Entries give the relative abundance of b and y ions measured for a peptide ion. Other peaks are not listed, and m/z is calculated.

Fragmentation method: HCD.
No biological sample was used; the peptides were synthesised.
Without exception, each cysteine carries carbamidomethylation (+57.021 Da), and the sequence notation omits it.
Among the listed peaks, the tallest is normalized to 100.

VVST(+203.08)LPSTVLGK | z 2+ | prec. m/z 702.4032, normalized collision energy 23
199.144 56 b2+
286.176 10 b3+
317.218 3 y3+
407.755 2 y8++
701.419 100 y7+
814.503 11 y8+
1205.662 8 y10+

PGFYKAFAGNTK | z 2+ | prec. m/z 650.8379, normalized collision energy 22
147.113 18 y1+
155.081 19 b2+
248.160 20 y2+
302.150 53 b3+
362.203 5 y3+
419.225 26 y4+
465.213 42 b4+
490.262 26 y5+
573.801 46 y10++
577.785 15 b11++
593.308 52 b5+
602.311 71 y11++
637.330 52 y6+
664.345 21 b6+
708.367 100 y7+
811.414 18 b7+
836.462 52 y8+
882.451 22 b8+
999.526 51 y9+
1053.515 16 b10+
1146.594 8 y10+
1154.563 16 b11+

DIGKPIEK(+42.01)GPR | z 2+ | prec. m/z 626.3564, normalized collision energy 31
229.118 3 b2+
329.193 2 y3+
419.743 10 y7++
483.790 4 y8++
499.299 4 y4+
512.301 6 y9++
568.843 5 y10++
628.341 3 y5+
741.425 3 y6+
838.478 100 y7+
966.573 1 y8+
1023.595 10 y9+

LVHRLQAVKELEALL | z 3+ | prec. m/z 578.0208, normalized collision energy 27
132.102 51 y1+
213.160 10 b2+
245.186 24 y2+
316.223 2 y3+
350.219 7 b3+
374.235 4 b6++
409.753 4 b7++
459.288 2 b8++
506.320 4 b4+
523.335 2 b9++
587.856 8 b10++
619.404 3 b5+
644.398 10 b11++
691.922 3 y12++
708.920 18 b12++
744.438 100 b13++
747.462 9 b6+
760.451 31 y13++
800.980 54 b14++
809.986 4 y14++
815.487 2 y7+
818.500 5 b7+
917.568 23 b8+
1045.663 2 b9+

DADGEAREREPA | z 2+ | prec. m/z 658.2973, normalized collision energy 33
187.071 5 b2+
187.108 14 y2+
302.098 3 b3+
359.120 1 b4+
379.201 1 y6++
414.720 22 y7++
472.251 6 y4+
488.162 1 b5+
500.726 8 b9++
507.752 100 y9++
565.247 27 b10++
600.784 63 y11++
601.294 31 y5+
613.773 1 b11++
715.301 1 b7+
844.343 2 b8+

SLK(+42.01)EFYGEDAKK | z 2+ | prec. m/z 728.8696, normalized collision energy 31
147.113 12 y1+
201.123 15 b2+
275.208 11 y2+
346.245 20 y3+
371.229 60 b3+
461.272 15 y4+
500.271 19 b4+
590.314 6 y5+
628.812 70 y10++
647.340 58 b5+
685.354 8 y11++
810.399 58 y7+
957.468 93 y8+
1086.510 100 y9+
1256.616 48 y10+

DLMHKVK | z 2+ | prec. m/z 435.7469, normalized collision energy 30
147.113 86 y1+
229.118 67 b2+
246.181 19 y2+
256.171 11 y4++
321.691 48 y5++
362.694 3 b6++
374.276 39 y3+
378.233 35 y6++
497.218 11 b4+
511.335 85 y4+
625.313 27 b5+
642.376 100 y5+
724.381 28 b6+

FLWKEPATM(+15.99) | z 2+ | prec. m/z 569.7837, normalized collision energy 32
166.053 63 y1+
261.160 29 b2+
267.101 49 y2+
338.138 7 y3+
435.191 100 y4+
439.707 3 y7++
447.239 5 b3+
496.250 3 y8++
564.233 15 y5+
575.334 4 b4+
692.328 34 y6+
704.377 18 b5+
801.429 2 b6+
872.466 10 b7+
878.408 97 y7+
973.514 9 b8+
991.492 8 y8+

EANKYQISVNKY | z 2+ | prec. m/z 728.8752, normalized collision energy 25
201.087 40 b2+
310.176 67 y2+
315.130 22 b3+
424.219 74 y3+
443.225 28 b4+
523.287 25 y4+
606.288 31 b5+
610.320 100 y5+
628.835 47 y10++
638.338 28 b11++
734.347 50 b6+
847.431 55 b7+
851.462 42 y7+
1014.525 77 y8+
1033.531 46 b9+
1147.574 39 b10+

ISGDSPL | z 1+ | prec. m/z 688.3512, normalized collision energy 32
132.102 1 y1+
201.123 8 b2+
229.155 100 y2+
316.187 18 y3+
373.172 5 b4+
460.204 12 b5+
557.257 7 b6+
575.267 3 y6+